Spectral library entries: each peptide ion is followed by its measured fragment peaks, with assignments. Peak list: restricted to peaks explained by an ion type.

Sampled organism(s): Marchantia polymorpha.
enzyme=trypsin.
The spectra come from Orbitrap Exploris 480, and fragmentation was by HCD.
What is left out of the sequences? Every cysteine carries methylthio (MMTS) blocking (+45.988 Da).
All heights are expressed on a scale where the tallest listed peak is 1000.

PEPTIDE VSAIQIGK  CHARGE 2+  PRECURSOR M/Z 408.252
716.43 <1000> "y7", 147.11 <604> "y1", 159.11 <552> "a2", 317.22 <512> "y3", 629.40 <507> "y6"
129.10 <478> "y1-H2O", 313.19 <472> "internal AIQ", 445.27 <319> "y4", 204.13 <308> "y2", 400.22 <300> "internal SAIQ"
187.11 <291> "b2", 428.25 <283> "y4-NH3", 558.36 <269> "y5", 130.09 <266> "y1-NH3", 169.10 <208> "b2-H2O"
272.16 <181> "internal SAI", 427.26 <181> "y4-H2O", 240.13 <137> "b3-H2O"
Est. probability: 99%

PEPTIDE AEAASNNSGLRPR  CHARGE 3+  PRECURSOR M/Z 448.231
571.80 <1000> "y11++", 173.09 <588> "a2", 500.77 <536> "y9++", 201.09 <494> "b2", 536.28 <473> "y10++"
457.25 <130> "y8++", 272.17 <110> "y2", 563.29 <87> "y11-NH3++", 636.32 <82> "y12++", 272.12 <80> "b3"
175.12 <79> "y1", 627.32 <77> "y12-H2O++", 527.77 <77> "y10-NH3++", 581.35 <75> "y5-NH3", 143.08 <67> "internal AA"
668.38 <65> "y6-NH3", 782.43 <64> "y7-NH3", 400.23 <58> "y7++", 492.25 <54> "y9-NH3++", 562.80 <52> "y11-H2O++"
255.14 <47> "y2-NH3", 527.28 <40> "y10-H2O++", 983.50 <39> "y9-NH3", 159.08 <37> "internal AS", 202.08 <34> "internal SN"
Est. probability: 99%

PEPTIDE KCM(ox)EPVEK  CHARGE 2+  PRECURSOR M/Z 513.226
129.10 <1000> "y1-H2O", 147.11 <459> "y1", 833.35 <349> "y7-CH4SO", 472.28 <344> "y4", 258.14 <307> "y2-H2O"
130.09 <295> "y1-NH3", 554.18 <271> "b4", 897.35 <255> "y7", 276.15 <204> "y2", 750.29 <160> "b6"
481.23 <136> "precursor-CH4SO++", 684.35 <127> "y6-CH4SO", 722.30 <105> "a6", 326.17 <95> "internal EPV", 879.34 <93> "b7"
748.35 <91> "y6", 537.15 <89> "b4-NH3", 504.71 <89> "precursor-NH3++", 169.13 <84> "internal PV-CO", 686.30 <76> "b6-CH4SO"
426.08 <69> "internal CM(ox)E", 815.34 <65> "b7-CH4SO", 490.18 <63> "b4-CH4SO", 651.23 <57> "b5", 583.30 <56> "y5-H2O"
536.16 <55> "b4-H2O", 601.32 <53> "y5", 197.13 <50> "internal PV", 277.08 <42> "internal M(ox)E", 261.07 <41> "b2-NH3"
361.13 <38> "b3-CH4SO"
Est. probability: 99%

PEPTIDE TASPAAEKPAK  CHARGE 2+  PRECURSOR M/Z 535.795
406.24 <1000> "y8++", 173.09 <948> "b2", 145.10 <865> "a2", 811.47 <851> "y8", 643.38 <608> "y6"
449.75 <483> "y9++", 714.41 <423> "y7", 129.10 <406> "y1-H2O", 440.75 <402> "y9-H2O++", 369.18 <337> "internal PAAE"
169.10 <331> "internal PA", 572.34 <272> "y5", 898.50 <245> "y9", 315.20 <228> "y3"
Est. probability: 99%